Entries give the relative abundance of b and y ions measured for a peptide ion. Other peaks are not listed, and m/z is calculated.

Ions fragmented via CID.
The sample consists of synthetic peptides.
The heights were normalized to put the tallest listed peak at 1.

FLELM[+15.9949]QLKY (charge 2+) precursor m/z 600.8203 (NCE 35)
* (182.08, 0.07) y1
* (261.16, 0.28) b2
* (276.16, 0.01) y4++
* (310.18, 0.35) y2
* (390.20, 0.18) b3
* (406.22, 0.01) y6++
* (423.26, 0.08) y3
* (470.74, 0.08) y7++
* (503.29, 0.10) b4
* (510.28, 0.43) b8++
* (527.29, 0.05) y8++
* (551.32, 0.12) y4
* (650.32, 0.13) b5
* (698.35, 0.22) y5
* (778.38, 0.14) b6
* (811.44, 0.31) y6
* (891.46, 1.00) b7
* (940.48, 0.78) y7
* (1019.56, 0.21) b8
* (1053.56, 0.04) y8

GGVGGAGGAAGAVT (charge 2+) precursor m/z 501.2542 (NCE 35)
* (214.12, 0.04) b3
* (219.13, 0.11) y2
* (271.14, 0.03) b4
* (290.17, 0.02) y3
* (328.16, 0.04) b5
* (347.19, 0.12) y4
* (399.20, 0.17) b6
* (418.23, 0.12) y5
* (456.22, 0.65) b7
* (513.24, 0.03) b8
* (546.29, 0.04) y7
* (584.28, 0.14) b9
* (603.31, 0.19) y8
* (655.32, 0.16) b10
* (674.35, 0.08) y9
* (712.34, 0.17) b11
* (731.37, 0.05) y10
* (783.37, 0.37) b12
* (788.39, 0.17) y11
* (882.44, 1.00) b13
* (887.46, 0.04) y12
* (944.48, 0.01) y13

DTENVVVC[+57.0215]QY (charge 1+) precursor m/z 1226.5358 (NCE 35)
* (346.12, 0.01) b3
* (460.17, 0.02) b4
* (470.17, 0.18) y3
* (559.24, 0.17) b5
* (569.24, 0.27) y4
* (658.30, 0.46) b6
* (668.31, 0.24) y5
* (757.37, 1.00) b7
* (767.38, 0.07) y6
* (881.42, 0.12) y7
* (917.40, 0.53) b8
* (1010.46, 0.17) y8
* (1045.46, 0.92) b9
* (1111.51, 0.03) y9

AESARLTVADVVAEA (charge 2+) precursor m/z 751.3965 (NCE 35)
* (201.09, 0.01) b2
* (219.10, 0.02) y2
* (288.12, 0.01) b3
* (290.13, 0.10) y3
* (359.16, 0.01) b4
* (365.20, 0.02) b7++
* (389.20, 0.09) y4
* (450.25, 0.01) b9++
* (488.27, 0.07) y5
* (507.76, 0.03) b10++
* (515.26, 0.05) b5
* (557.30, 0.22) b11++
* (572.32, 0.03) y11++
* (603.30, 0.07) y6
* (606.83, 0.27) b12++
* (607.84, 0.16) y12++
* (628.34, 0.10) b6
* (642.35, 0.25) b13++
* (674.34, 0.21) y7
* (706.87, 1.00) b14++
* (715.88, 0.12) y14++
* (729.39, 0.25) b7
* (773.40, 0.06) y8
* (828.46, 0.44) b8
* (874.45, 0.03) y9
* (899.49, 0.21) b9
* (987.54, 0.01) y10
* (1014.52, 0.15) b10
* (1113.59, 0.43) b11
* (1143.64, 0.01) y11
* (1212.66, 0.57) b12
* (1214.67, 0.04) y12
* (1283.70, 0.28) b13
* (1301.71, 0.01) y13
* (1430.75, 0.01) y14

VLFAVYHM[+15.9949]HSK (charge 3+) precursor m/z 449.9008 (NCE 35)
* (147.11, 0.01) y1
* (186.11, 0.01) y3++
* (213.16, 0.09) b2
* (234.14, 0.02) y2
* (328.15, 0.01) y5++
* (360.23, 0.01) b3
* (409.68, 0.01) y6++
* (431.27, 0.01) b4
* (459.22, 0.01) y7++
* (489.25, 0.01) b8++
* (494.74, 0.05) y8++
* (518.24, 0.01) y4
* (530.33, 0.01) b5
* (557.78, 0.01) b9++
* (568.27, 1.00) y9++
* (601.29, 0.01) b10++
* (624.81, 0.10) y10++
* (655.30, 0.01) y5
* (693.40, 0.01) b6
* (818.36, 0.01) y6
* (830.46, 0.01) b7
* (917.43, 0.01) y7
* (988.47, 0.01) y8

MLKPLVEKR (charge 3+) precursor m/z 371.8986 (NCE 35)
* (152.11, 0.01) y2++
* (175.12, 0.05) y1
* (187.12, 0.01) b3++
* (235.64, 0.01) b4++
* (245.13, 0.08) b2
* (266.17, 0.04) y4++
* (292.19, 0.01) b5++
* (303.21, 0.12) y2
* (322.71, 0.01) y5++
* (373.23, 0.01) b3
* (406.24, 0.01) b7++
* (432.26, 0.17) y3
* (470.28, 0.01) b4
* (470.29, 0.01) b8++
* (491.82, 1.00) y8++
* (531.32, 0.09) y4
* (583.36, 0.04) b5
* (644.41, 0.03) y5
* (682.43, 0.01) b6
* (741.46, 0.20) y6
* (811.47, 0.01) b7
* (939.57, 0.01) b8